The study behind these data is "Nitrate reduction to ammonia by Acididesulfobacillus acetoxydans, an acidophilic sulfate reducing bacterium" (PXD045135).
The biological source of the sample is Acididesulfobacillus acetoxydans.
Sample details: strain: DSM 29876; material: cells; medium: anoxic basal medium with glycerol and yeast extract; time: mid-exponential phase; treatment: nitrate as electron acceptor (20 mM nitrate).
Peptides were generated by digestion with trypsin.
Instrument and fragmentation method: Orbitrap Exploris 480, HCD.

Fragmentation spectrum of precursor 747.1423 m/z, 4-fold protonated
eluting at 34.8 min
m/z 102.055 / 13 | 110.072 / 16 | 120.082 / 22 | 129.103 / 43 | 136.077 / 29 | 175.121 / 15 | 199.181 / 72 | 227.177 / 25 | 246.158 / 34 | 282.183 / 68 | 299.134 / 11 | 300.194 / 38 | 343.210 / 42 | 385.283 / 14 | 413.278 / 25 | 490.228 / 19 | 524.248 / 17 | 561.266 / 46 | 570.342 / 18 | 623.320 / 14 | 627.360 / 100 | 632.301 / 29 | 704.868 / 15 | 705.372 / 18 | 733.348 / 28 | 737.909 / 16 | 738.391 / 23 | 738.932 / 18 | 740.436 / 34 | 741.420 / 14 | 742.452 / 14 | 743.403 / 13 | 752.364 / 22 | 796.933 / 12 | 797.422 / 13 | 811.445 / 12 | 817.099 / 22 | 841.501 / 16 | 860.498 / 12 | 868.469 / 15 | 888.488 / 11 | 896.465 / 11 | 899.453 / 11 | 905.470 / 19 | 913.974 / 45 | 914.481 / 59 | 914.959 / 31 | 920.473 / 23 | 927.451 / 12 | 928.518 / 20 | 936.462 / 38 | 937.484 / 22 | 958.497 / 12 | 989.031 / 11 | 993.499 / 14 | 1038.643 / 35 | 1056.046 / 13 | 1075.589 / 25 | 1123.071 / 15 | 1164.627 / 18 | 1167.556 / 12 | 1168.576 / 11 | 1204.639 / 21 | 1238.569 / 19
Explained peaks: 175.121 y1, 246.158 y2, 490.228 y4, 561.266 y5, 632.301 y6, 733.348 y7, 1167.556 y11, 1238.569 y12, 936.462 y18++, 920.473 y26+++, 227.177 b2, 742.452 b7, 927.451 y18-H2O++, 1204.639 b23-NH3++, 199.181 a2, 102.055 immonium E, 110.072 immonium H, 120.082 immonium F
Likeliest peptide: IITTEAIMKIPSAQHLAFSAETAAEDAR [90%]
Calculated monoisotopic mass: 2984.5277 Da; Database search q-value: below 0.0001; From protein: Carbon monoxide dehydrogenase (DEACI_1305, A0A8S0WZ83); Protein's organism: Acididesulfobacillus acetoxydans; Measured neutral mass: 2984.540 Da; Order not fixed by the main ion series: T3-I7, M8-I10, P11-L16, F18-E21, E25-D26
Likely interfering peptide: VSILPGGSPQVEFSTIGNIPAR (3+, m/z 747.08): 300.194 b3, 343.210 y3, 413.278 b4, 570.342 y5, 627.360 y6, 1075.589 y10, 1164.627 b12